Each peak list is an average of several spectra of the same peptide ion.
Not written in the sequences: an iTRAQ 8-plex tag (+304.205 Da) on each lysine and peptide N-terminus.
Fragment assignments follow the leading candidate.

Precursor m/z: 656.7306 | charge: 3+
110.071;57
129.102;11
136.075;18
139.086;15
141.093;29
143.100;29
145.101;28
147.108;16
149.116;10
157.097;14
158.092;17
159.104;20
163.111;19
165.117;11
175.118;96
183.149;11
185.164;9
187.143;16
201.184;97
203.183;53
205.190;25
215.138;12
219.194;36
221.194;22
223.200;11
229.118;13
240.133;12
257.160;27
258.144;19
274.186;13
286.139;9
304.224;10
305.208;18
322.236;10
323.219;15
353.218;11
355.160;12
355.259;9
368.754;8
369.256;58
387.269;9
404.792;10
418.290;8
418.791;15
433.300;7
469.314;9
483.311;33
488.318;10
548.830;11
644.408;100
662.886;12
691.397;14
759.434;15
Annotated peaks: {"158.092": "y1-NH3+", "175.118": "y1+", "240.133": "internal GVT-H2O", "257.160": "y2-NH3+", "258.144": "internal GVT", "274.186": "y2+", "286.139": "internal LDG", "305.208": "whole tag", "369.256": "b1++", "387.269": "y3+", "418.791": "b2++", "483.311": "b3++", "488.318": "y4+", "548.830": "b4++", "644.408": "y6+", "662.886": "b6++", "691.397": "b7++", "759.434": "y7+"}
Top candidate: KVEMLDGVTIVR - 99%
Modified residues: only the fixed ones
Calculated mass: 1967.1699 Da
Matched intensity: 41%
Cleavages seen: 11 of 11

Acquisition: The analysed material came from Arabidopsis thaliana. Note that fragmentation was by HCD.